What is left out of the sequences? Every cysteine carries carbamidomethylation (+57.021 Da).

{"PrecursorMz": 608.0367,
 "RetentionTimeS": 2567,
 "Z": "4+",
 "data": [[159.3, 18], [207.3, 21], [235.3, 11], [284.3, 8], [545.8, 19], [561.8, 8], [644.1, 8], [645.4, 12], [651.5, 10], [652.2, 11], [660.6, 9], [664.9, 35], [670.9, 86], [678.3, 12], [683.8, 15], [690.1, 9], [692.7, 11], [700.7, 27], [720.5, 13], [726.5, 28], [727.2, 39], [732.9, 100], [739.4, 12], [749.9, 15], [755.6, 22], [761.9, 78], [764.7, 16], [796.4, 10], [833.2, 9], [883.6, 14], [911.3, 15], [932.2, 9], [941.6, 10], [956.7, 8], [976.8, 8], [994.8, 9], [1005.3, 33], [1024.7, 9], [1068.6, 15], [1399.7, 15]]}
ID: FSWGGETHKPAYGSGKYYEHK
Reliability: almost certain, 99%
Modified residues: none; Chemical formula: C113H153N29O32; Precursor error: -2.4 ppm; Cleavages seen: 12 of 20; From protein: Myelin basic protein (MBP, A0ABM5GB13); Position in protein: 307-327; Species: Pogona vitticeps
Peak annotations: Imm-W at 159.3; y3^2+ or a2 at 207.3; b2 at 235.3; y2 at 284.3; y11^2+ at 652.2; y12^2+ at 700.7; y5 at 739.4; y13-H2O^2+ or y20-H2O^3+ at 755.6; b20^3+ at 761.9; y13^2+ at 764.7; y14^2+ at 833.2; y15^2+ at 883.6; y17^2+ at 976.8; y18^2+ at 1005.3; y9 at 1068.6; y12 at 1399.7

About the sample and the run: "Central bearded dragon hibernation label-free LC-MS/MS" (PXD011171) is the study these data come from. The sample was obtained from Pogona vitticeps. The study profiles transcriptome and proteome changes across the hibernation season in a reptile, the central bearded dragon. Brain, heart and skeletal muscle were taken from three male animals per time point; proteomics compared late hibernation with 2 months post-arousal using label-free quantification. The protein sample was treated with trypsin for digestion. Instrument = Orbitrap Fusion Lumos. MS2 resolution: low (0.5 m/z tolerance).